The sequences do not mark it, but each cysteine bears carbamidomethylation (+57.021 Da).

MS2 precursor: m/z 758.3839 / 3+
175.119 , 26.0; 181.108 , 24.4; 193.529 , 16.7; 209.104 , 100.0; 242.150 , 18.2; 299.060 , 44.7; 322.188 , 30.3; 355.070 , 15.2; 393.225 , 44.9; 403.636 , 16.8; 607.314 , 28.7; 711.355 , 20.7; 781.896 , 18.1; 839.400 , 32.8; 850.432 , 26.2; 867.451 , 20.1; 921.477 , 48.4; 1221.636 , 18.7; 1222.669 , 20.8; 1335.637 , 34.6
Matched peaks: 175.119 y1, 181.108 a2, 209.104 b2, 242.150 internal IQ, 322.188 b3, 393.225 y3, 607.314 y5, 711.355 b6, 781.896 y15^2, 839.400 b7, 850.432 y7, 921.477 y8, 1221.636 y12, 1335.637 b13-17
Candidates, best first:
#1 AHLM(+15.99)EIQVNGGSVADKVDFAR: high, 99%
PTMs: oxidation on M4
Elemental formula: C97H157N29O32S
Calculated monoisotopic mass: 2272.1270 Da
Error: +1.3 ppm
Cleavages seen: 10 of 20
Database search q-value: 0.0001
Species: Aspergillus brasiliensis
Neutral mass: 2272.130 Da
Residues the ladder does not order: A1-H2, M4-I6, V8-N9, G10-V13, D15-K16, V17-D18, F19-A20

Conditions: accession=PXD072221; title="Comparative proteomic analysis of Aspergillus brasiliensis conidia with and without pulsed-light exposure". Organism: Aspergillus brasiliensis CBS 101740. Sample details: strain: CBS 101740; material: conidia; treatment: pulsed light; dose: 1.24 J/cm2. The protease here was trypsin. Run on Q Exactive HF.